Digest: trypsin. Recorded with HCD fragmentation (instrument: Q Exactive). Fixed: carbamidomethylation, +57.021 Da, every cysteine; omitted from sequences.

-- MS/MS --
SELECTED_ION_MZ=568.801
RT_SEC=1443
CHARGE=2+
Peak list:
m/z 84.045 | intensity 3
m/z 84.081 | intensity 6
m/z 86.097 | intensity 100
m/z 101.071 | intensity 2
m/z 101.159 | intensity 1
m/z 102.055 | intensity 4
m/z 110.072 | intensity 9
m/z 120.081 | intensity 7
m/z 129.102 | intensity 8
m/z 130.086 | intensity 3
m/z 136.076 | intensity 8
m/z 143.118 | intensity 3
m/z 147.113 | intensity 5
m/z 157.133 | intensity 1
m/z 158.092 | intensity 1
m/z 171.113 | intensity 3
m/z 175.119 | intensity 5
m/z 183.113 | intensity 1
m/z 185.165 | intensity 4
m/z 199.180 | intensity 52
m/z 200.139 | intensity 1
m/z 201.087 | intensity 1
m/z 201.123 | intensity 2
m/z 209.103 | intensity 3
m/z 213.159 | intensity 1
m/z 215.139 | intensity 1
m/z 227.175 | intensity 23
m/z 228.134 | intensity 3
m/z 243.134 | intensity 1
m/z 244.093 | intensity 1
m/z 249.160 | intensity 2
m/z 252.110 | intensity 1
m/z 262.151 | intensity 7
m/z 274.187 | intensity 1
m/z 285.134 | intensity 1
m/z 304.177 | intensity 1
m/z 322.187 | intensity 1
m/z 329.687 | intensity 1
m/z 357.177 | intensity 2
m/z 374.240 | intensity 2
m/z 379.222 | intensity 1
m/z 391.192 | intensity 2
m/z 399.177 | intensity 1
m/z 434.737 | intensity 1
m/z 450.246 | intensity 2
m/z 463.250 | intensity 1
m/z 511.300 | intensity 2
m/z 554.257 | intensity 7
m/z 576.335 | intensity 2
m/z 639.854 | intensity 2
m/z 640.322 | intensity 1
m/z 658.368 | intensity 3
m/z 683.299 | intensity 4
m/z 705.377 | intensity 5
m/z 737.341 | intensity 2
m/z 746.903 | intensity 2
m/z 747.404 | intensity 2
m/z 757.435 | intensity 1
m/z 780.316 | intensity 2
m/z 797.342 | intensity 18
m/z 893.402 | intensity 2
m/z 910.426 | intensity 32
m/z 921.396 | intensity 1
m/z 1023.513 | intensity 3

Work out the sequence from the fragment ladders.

From precursor m/z 568.801 and charge 2+, the neutral mass comes to 1135.587 Da.

The y ions, taken from the C-terminus, build up from water plus a proton (19.018):
y1 175.119: +156.101 = R
y2 262.151: +87.032 = S
y3 391.192: +129.041 = E
y4 554.257: +163.065 = Y
y5 683.299: +129.042 = E
y6 797.342: +114.043 = N
y7 910.426: +113.084 = L/I
y8 1023.513: +113.087 = L/I
The whole peptide (MH+) lies 113.08 above the last y ion, matching L/I

The matched sequence, IIINEYESR, has a theoretical mass of 1135.587 Da. The ladders do not distinguish L from I.

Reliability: very high
Identified fragments: y1 +R (175.119), y2 +S (262.151), y3 +E (391.192), y4 +Y (554.257), y5 +E (683.299), y6 +N (797.342), y6(2+) (399.177), y7 +I (910.426), y8 +I (1023.513), b2 +II (227.175), y1-17 (158.092), y6-17 (780.316), y7-17 (893.402), a2 (199.180), internal-IN-28 (200.139), internal-IN (228.134), internal-NE (244.093), internal-INE (357.177), immonium E-18 (84.045), immonium L/I (86.097), immonium E (102.055), immonium Y (136.076)